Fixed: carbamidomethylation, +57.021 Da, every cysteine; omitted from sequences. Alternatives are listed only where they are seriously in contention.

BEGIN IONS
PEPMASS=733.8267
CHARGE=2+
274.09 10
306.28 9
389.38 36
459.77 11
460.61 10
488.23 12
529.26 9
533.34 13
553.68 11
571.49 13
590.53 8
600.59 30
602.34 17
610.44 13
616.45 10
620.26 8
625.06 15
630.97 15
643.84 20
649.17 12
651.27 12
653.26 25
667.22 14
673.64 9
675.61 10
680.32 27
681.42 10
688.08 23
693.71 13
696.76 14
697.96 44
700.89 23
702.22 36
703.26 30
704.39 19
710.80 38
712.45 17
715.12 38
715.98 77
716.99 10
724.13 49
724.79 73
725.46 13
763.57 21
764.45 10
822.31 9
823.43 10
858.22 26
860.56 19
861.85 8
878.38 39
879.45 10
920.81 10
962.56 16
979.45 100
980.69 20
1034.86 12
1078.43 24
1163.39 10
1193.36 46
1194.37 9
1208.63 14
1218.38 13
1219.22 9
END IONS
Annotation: 763.57 = y8 | 878.38 = y9 +D | 979.45 = y10 +T | 1078.43 = y11 +V | 1193.36 = y12 +D | 274.09 = b2 +CL | 389.38 = b3 +D | 488.23 = b4 +V | 724.79 = parent-18(2+) | 764.45 = y8 13C | 879.45 = y9 13C | 1194.37 = y12 13C
Likeliest peptide: CLDVTDGNTADGTK - 90%
Mods: only the fixed ones; Elemental formula: C57H95N17O26S; Monoisotopic mass: 1465.6355 Da; Share of listed intensity explained: 29%; Bond coverage: 5 of 13; Protein: Carbohydrate-binding module family 13 protein (M408DRAFT_329827, A0A0C3ATL2); Taxon: Serendipita vermifera; Order not shown by the fragments: C1-L2, G7-K14

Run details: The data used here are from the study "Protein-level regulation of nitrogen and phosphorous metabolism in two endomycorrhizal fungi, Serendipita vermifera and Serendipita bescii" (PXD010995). Sample origin: Serendipita vermifera MAFF 305830. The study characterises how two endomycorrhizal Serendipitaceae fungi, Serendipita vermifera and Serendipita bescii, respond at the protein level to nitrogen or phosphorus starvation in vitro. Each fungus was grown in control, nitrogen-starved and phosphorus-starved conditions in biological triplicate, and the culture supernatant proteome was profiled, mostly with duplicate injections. The sample: method: 2D LC-MS/MS, LTQ Orbitrap. The peptides come from proteins digested with trypsin. Low-resolution MS/MS; allow 0.5 m/z on fragment masses.